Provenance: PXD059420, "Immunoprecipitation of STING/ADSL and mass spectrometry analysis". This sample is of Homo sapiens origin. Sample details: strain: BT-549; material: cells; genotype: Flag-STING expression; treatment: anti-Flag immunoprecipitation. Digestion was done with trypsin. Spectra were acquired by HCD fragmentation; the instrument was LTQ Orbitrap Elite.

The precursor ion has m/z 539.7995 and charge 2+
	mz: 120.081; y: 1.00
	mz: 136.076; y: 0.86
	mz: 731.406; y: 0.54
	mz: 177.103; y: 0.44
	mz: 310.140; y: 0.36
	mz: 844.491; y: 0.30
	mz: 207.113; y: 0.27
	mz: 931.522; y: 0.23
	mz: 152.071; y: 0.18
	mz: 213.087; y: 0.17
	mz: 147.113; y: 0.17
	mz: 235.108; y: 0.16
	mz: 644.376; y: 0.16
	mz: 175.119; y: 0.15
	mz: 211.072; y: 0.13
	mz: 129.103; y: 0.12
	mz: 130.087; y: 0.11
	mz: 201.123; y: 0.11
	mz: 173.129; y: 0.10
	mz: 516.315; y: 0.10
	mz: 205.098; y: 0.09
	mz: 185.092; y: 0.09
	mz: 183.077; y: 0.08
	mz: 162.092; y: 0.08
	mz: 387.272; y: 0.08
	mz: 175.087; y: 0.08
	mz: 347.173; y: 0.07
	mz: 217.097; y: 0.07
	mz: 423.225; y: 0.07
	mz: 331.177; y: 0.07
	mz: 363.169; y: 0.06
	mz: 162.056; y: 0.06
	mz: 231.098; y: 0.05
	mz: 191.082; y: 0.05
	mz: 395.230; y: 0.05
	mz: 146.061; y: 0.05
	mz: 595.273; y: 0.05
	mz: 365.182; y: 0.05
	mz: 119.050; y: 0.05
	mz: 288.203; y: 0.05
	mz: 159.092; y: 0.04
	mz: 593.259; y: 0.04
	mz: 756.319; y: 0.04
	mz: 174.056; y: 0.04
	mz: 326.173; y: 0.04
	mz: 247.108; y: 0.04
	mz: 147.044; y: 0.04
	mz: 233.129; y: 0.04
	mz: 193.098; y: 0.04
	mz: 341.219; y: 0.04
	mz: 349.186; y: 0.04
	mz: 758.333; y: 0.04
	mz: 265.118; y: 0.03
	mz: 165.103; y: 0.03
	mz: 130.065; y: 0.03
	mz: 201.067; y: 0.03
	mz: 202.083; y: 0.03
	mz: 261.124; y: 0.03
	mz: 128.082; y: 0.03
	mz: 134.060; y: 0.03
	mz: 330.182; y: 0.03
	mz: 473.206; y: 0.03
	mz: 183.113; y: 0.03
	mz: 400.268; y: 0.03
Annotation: y1 +R 175.119, y2 +L 288.203, y3 +V 387.272, y4 +E 516.315, y5 +Q 644.376, y6 +S 731.406, y7 +L 844.491, y8 +S 931.522, b2 +FS 235.108, b2-H2O 217.097, b3-H2O 330.182, a2 207.113, internal SL-CO 173.129, internal SL-H2O 183.113, internal SL 201.123, imm. F 120.081
Likeliest peptide: FSLSQEVLR
Est. probability: 0.99
Could also be: none
Chemical formula: C48H79N13O15; Monoisotopic mass: 1077.5819 Da; Matched intensity: 43%; From protein: Stimulator of interferon genes protein (STING1, Q86WV6); Residues: 323-331; Residues the ladder does not order: none